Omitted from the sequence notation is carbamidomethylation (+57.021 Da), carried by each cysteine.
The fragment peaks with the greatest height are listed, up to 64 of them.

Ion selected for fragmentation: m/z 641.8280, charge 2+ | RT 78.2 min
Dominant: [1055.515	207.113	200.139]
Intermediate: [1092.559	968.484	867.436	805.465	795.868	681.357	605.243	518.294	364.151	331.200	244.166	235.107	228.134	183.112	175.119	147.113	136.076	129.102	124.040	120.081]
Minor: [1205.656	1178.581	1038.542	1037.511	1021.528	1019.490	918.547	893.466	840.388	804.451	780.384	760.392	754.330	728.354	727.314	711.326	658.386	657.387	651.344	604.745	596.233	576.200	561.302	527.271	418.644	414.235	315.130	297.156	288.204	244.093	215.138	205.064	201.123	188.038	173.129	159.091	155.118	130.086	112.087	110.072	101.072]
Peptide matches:
1. NLSTWYTELR 99%
Mods: none
Formula: C58H87N15O18
Backbone bonds with an ion: 7 of 9
Measured neutral mass: 1281.641 Da
Stretches of unproven order: N1-L2, T7-E8
What each peak is:
175.119: y1
288.204: y2
518.294: y4
681.357: y5
867.436: y6
968.484: y7
1055.515: y8
228.134: b2
1037.511: y8-H2O
297.156: b3-H2O
200.139: a2
112.087: imm. R-NH3
136.076: imm. Y
159.091: imm. W

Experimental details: The sample material stems from Homo sapiens. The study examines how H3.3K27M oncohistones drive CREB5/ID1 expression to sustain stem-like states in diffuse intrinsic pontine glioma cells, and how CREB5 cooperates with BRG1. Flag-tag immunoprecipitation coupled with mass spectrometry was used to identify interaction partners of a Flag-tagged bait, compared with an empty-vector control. Sample conditions: material: anti-Flag immunoprecipitate from whole-cell lysate; extract: Flag affinity pull-down, SDS-PAGE gel bands. Peptides were produced with trypsin as the protease. Fragmentation by HCD; spectra measured on Q Exactive HF.